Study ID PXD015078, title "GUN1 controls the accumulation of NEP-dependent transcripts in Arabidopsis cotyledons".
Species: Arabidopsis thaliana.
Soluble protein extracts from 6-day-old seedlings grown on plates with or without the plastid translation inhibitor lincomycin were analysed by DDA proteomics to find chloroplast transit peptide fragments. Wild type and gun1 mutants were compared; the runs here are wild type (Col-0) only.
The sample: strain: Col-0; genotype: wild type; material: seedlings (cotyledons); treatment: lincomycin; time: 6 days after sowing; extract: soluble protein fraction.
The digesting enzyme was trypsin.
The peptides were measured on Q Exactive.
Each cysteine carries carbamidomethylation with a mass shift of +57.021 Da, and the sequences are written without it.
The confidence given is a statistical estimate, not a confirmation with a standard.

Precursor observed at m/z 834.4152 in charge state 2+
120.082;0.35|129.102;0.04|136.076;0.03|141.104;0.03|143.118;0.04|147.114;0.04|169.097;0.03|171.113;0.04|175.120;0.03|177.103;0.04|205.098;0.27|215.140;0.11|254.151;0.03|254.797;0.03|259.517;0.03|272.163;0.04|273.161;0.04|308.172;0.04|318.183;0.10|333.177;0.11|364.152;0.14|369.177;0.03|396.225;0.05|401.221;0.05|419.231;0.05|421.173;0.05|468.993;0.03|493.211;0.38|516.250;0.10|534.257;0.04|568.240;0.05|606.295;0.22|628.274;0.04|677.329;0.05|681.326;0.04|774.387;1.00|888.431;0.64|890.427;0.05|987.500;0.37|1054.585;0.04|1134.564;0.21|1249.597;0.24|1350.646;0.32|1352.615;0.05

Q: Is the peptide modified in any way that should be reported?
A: None to report.

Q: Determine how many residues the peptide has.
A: It has 15 residues.

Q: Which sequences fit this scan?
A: FGITDFVNPALCGEK - high

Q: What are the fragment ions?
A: imm F = 120.08; y1-H2O = 129.10; int PA-CO = 141.10; int GI-CO = 143.12; y1 = 147.11; int PA = 169.10; int GI = 171.11; a2 = 177.10; b2 = 205.10; int IT = 215.14; int GIT-H2O = 254.15; int GIT = 272.16; b3 = 318.18; y3 = 333.18; int TDF = 364.15; int NPAL = 396.23; b4-H2O = 401.22; b4 = 419.23; y4 = 493.21; b5-H2O = 516.25; b5 = 534.26; y5 = 606.30; y6 = 677.33; b6 = 681.33; y7 = 774.39; y8 = 888.43; y9 = 987.50; y10 = 1134.56; y11 = 1249.60; y12 = 1350.65

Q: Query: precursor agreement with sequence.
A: The calculated value is m/z 834.4085, and the resulting error is +8.0 ppm.